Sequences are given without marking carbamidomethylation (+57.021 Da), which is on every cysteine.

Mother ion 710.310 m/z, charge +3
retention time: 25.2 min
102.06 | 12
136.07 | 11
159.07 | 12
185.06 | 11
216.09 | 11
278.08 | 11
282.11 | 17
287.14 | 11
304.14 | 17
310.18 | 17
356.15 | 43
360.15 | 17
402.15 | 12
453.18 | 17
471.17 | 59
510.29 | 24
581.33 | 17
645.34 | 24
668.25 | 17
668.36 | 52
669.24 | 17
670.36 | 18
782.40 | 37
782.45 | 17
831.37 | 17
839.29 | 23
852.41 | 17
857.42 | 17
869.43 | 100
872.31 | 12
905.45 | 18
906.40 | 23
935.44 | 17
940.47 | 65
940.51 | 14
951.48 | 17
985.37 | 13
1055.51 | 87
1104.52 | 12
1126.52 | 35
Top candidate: ESTPEEDSQADASNSASLYK
Chance of being right: 0.99
Alternatives: none
Elemental formula: C86H133N23O40
Monoisotopic mass: 2127.9080 Da
Bonds covered: 10 of 19
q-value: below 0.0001
Residues the ladder does not order: E1-T3, P4-Q9, S17-L18, Y19-K20
Fragment assignments:
216.09 SQ internal
310.18 y2
360.15 ASNS internal
471.17 PEED internal
510.29 y4
581.33 y5
668.36 y6
782.40 y7
852.41 y8-17
869.43 y8
906.40 y17^2+
940.47 y9
985.37 b9-18
1055.51 y10
1126.52 y11

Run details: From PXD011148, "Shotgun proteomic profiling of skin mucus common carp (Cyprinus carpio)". This one is from Cyprinus carpio. The study examines how common carp skin mucus proteins change after exposure to the ciliate parasite Ichthyophthirius multifiliis. Fish were exposed by cohabitation with naturally infected gourami, and their skin mucus was sampled at 1 and 9 days post-exposure, alongside non-exposed controls (3 fish per group). The digesting enzyme was trypsin. The experiment used TripleTOF 5600 as its mass spectrometer.